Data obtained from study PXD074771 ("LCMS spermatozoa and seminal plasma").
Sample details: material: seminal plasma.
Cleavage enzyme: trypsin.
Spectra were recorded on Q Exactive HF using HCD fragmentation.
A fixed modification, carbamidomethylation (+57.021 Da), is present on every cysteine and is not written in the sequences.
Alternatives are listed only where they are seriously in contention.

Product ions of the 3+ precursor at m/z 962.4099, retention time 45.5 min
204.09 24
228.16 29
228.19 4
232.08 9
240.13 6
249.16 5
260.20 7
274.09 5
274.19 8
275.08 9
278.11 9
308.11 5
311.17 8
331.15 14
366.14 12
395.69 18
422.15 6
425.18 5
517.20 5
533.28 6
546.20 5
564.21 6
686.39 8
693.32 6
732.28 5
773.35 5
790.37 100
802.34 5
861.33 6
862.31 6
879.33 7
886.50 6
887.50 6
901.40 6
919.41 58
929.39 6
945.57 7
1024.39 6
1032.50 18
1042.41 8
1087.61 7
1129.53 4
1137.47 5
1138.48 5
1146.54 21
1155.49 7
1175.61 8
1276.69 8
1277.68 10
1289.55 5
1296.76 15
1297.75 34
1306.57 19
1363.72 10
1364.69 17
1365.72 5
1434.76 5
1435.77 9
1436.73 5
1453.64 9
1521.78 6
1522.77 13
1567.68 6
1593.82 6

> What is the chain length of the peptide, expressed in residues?
22 residues long.

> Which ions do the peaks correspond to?
274.19: y2 | 275.08: internal CN | 278.11: internal YN | 308.11: internal FC | 395.69: y6^2+ | 422.15: internal NFC | 425.18: internal YNF | 533.28: y4 | 546.20: b5-H2O | 564.21: b5 | 693.32: y5 | 732.28: b6-H2O | 773.35: y6-NH3 | 790.37: y6 | 861.33: b7-H2O | 862.31: b7-NH3 | 879.33: b7 | 901.40: y7-H2O | 919.41: y7 | 1024.39: b8-H2O | 1032.50: y8 | 1042.41: b8 | 1137.47: b9-H2O | 1138.48: b9-H2O M+1 | 1146.54: y9 | 1155.49: b9 | 1289.55: y10-NH3 | 1306.57: y10 | 1453.64: y11 | 1567.68: y12

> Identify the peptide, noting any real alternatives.
TSCNTWEYIYNFCNIEPCCVVR
Probability correct: 0.99
Another precursor seems to contribute: VACASASTTEECIALVLK (2+, m/z 961.98): 260.20: y2 | 331.15: b3 | 1276.69: y11 | 1363.72: y12 | 1434.76: y13 | 1521.78: y14